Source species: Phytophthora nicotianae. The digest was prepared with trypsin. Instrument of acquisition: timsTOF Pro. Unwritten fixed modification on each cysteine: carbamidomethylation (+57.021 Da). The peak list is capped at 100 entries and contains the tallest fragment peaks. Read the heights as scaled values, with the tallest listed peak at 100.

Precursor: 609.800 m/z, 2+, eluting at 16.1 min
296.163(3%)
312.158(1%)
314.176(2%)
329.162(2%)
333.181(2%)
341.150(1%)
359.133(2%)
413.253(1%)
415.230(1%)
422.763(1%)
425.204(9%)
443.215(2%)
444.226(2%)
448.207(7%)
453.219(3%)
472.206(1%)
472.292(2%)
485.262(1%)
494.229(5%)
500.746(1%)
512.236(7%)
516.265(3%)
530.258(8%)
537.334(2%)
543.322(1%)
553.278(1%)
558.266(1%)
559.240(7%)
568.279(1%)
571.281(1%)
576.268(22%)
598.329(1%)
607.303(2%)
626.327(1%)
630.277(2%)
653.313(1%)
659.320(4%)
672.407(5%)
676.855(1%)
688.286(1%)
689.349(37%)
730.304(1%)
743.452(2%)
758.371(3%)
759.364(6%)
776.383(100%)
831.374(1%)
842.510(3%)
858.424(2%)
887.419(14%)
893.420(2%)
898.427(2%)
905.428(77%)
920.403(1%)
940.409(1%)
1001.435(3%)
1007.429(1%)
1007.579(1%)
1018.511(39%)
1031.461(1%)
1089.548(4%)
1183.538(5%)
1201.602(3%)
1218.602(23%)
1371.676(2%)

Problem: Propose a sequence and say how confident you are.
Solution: EALESLQDDAK
Probability correct: 99%

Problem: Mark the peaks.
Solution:
| m/z | ion |
|---|---|
| 296.163 | b(3)-H2O |
| 314.176 | b(3) |
| 333.181 | y(3) |
| 425.204 | b(4)-H2O |
| 443.215 | b(4) |
| 448.207 | y(4) |
| 453.219 | y(8)++ |
| 472.206 | int(LQDD) |
| 500.746 | y(9)-H2O++ |
| 512.236 | b(5)-H2O |
| 530.258 | b(5) |
| 558.266 | y(5)-H2O |
| 559.240 | y(5)-NH3 |
| 576.268 | y(5) |
| 689.349 | y(6) |
| 758.371 | y(7)-H2O |
| 759.364 | y(7)-NH3 |
| 776.383 | y(7) |
| 887.419 | y(8)-H2O |
| 905.428 | y(8) |
| 1001.435 | b(9) |
| 1018.511 | y(9) |
| 1089.548 | y(10) |

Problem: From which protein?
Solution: Nucleotide exchange factor SIL1 (L914_06525, W2NM92), residues 223 to 233; the same sequence is also encoded elsewhere (other genes: 5).

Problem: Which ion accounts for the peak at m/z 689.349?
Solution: The ion at m/z 689.349 is y(6), corresponding to the last 6 residues (LQDDAK), charge 1+.